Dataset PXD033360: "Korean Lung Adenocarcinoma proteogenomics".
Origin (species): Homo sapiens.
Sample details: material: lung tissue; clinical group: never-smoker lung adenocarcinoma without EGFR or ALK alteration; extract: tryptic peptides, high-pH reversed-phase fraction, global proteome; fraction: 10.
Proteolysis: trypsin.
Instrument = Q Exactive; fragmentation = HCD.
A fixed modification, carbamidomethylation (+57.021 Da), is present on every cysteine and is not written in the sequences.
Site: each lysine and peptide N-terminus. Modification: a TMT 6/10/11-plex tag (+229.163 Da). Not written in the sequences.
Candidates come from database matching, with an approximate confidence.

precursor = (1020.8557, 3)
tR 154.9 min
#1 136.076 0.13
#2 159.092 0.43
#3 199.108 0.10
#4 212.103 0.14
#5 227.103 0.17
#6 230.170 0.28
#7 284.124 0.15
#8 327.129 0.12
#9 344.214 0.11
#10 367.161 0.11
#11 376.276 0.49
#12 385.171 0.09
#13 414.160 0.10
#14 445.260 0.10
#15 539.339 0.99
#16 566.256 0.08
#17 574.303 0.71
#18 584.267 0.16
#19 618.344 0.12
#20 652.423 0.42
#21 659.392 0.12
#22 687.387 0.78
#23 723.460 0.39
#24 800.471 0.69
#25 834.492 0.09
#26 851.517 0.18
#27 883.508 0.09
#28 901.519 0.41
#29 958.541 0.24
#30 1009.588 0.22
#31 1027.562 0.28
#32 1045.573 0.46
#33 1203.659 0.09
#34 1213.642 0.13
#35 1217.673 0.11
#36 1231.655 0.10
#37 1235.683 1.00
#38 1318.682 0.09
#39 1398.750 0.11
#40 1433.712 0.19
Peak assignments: y1 +K 376.276; y2 +Y 539.339; y3 +I 652.423; y4 +A 723.460; y5 +Q 851.517; y7 +GT 1009.588; y9 +PE 1235.683; y9^2 618.344; y10 +Y 1398.750; b1 +N 344.214; b2 +T 445.260; b3 +E 574.303; b4 +I 687.387; b5 +L 800.471; b6 +T 901.519; b7 +G 958.541; b8 +S 1045.573; b9 +W 1231.655; b10 +S 1318.682; b11 +D 1433.712; y5-NH3 834.492; y9-H2O 1217.673; b6-H2O 883.508; b8-H2O 1027.562; b9-H2O 1213.642; a4 659.392; a9 1203.659; int(PE-CO) 199.108; int(PE) 227.103; int(PEG) 284.124; int(PEGT) 385.171; int(PEGTQA) 584.267; imm(Y) 136.076; imm(W) 159.092; cleaved tag 230.170
Peptide: NTEILTGSWSDQTYPEGTQAIYK, 99%
Molecular formula: C131[13C]8H212N30[15N]2O45
Error: -1.3 ppm
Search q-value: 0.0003
Organism: Homo sapiens
Precursor neutral mass: 3059.545 Da
Residues the ladder does not order: Q12-T13, P15-E16, G17-T18